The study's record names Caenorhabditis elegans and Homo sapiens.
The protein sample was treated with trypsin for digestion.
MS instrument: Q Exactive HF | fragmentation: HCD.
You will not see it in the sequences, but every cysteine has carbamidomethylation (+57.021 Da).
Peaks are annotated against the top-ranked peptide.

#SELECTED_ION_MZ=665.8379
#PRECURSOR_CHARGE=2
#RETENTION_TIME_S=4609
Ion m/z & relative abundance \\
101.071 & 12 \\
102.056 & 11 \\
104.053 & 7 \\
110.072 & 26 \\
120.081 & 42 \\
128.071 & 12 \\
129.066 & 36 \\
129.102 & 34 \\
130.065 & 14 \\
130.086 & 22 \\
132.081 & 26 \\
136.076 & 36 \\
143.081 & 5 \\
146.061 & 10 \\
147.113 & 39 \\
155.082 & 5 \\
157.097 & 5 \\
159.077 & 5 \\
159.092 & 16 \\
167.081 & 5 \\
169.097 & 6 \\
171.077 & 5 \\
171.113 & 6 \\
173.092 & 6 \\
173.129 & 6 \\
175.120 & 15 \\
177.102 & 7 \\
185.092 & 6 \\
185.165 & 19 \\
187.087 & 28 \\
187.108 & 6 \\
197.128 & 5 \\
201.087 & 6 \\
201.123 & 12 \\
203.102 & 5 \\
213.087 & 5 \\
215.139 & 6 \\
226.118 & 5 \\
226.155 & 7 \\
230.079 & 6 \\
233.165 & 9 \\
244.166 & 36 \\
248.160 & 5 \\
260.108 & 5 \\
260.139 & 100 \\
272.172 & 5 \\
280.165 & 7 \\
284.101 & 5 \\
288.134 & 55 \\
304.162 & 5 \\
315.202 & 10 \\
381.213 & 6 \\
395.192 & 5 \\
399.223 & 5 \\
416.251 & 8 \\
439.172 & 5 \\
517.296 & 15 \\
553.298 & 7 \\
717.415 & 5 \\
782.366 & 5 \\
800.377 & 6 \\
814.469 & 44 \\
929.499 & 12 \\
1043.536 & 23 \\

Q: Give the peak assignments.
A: 129.102 is y1-H2O, 130.086 is y1-NH3, 147.113 is y1, 155.082 is int(TA-H2O), 157.097 is int(PS-CO), 159.092 is imm W, 167.081 is int(PS-H2O), 169.097 is int(AP), 173.092 is int(TA), 173.129 is int(SI-CO), 185.092 is int(PS), 197.128 is int(IT-H2O), 201.123 is int(SI), 203.102 is int(TT), 213.087 is int(DP), 215.139 is int(IT), 226.155 is y2-H2O, 230.079 is int(ND), 244.166 is y2, 260.139 is a2, 288.134 is b2, 315.202 is y3, 399.223 is y4-NH3, 416.251 is y4, 517.296 is y5, 717.415 is y7, 814.469 is y8, 929.499 is y9, 1043.536 is y10

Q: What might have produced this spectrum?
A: TWNDPSITTAPK [0.99]

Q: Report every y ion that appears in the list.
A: y1, y2, y3, y4, y5, y7, y8, y9 and y10.

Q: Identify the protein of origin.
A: Apical junction molecule ajm-1 (ajm-1, A0A1C3NSL9, Caenorhabditis elegans), residues 220 to 231.